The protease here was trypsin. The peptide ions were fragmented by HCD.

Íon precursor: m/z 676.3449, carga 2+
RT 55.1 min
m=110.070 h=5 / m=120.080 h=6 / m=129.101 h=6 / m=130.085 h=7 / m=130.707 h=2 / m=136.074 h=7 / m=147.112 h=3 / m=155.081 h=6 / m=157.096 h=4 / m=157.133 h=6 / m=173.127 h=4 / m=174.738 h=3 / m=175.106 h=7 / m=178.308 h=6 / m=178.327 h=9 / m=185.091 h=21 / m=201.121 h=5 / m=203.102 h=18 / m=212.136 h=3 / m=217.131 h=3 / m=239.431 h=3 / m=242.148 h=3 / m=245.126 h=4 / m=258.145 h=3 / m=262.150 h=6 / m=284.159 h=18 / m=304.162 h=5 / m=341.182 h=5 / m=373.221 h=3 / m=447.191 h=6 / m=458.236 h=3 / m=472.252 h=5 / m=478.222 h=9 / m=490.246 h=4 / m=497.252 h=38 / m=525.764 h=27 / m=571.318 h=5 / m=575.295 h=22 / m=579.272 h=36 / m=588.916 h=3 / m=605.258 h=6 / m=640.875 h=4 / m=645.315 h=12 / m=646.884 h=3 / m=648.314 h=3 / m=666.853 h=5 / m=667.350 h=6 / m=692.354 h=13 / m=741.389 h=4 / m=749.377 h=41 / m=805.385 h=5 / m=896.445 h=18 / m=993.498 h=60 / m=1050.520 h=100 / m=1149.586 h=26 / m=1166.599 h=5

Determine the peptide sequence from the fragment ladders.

The precursor at m/z 676.3449 with charge 2+ has a neutral mass of 1350.675 Da.

y series, read from the C-terminus, beginning at water plus a proton (19.018):
y2 262.150: +243.132 = a gap that fits D + K, or R + S (order open)
y4 478.222: +216.072 = a gap that fits D + T, or E + S (order open)
y5 579.272: +101.050 = T
y6 692.354: +113.082 = L/I
y7 749.377: +57.023 = G
y8 896.445: +147.068 = F
y9 993.498: +97.053 = P
y10 1050.520: +57.022 = G
y11 1149.586: +99.066 = V
What is left from the last y ion to MH+: 202.10 = a gap that fits A + M, or T + T (order open)

Reading, N- to C-terminus: [202.10]VGPFGLT[216.072][243.132] (unresolved stretches are given as masses). Each L may be isoleucine.

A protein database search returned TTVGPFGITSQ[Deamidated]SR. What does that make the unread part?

TT weighs 202.095, for the gap of 202.10.
SQ[Deamidated] weighs 216.075, for the gap of 216.072.
SR weighs 243.133, for the gap of 243.132.
Calculated mass 1350.678 Da; observed 1350.675 Da.

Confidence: firm
Fragment annotation: 1050.520 [y10], 993.498 [y9], 749.377 [y7], 497.252 [y9^2], 579.272 [y5], 525.764 [y10^2], 1149.586 [y11], 575.295 [y11^2], 185.091 [b2-18], 284.159 [b3-18], 203.102 [b2], 896.445 [y8], 692.354 [y6], 478.222 [y4], 175.106 [a2], 129.101 [VG-28 internal], 262.150 [y2], 120.080 [immonium F], 155.081 [GP internal], 341.182 [b4-18], 201.121 [TV internal], 173.127 [TV-28 internal], 245.126 [y2-17], 157.096 [VG internal], 258.145 [TVG internal]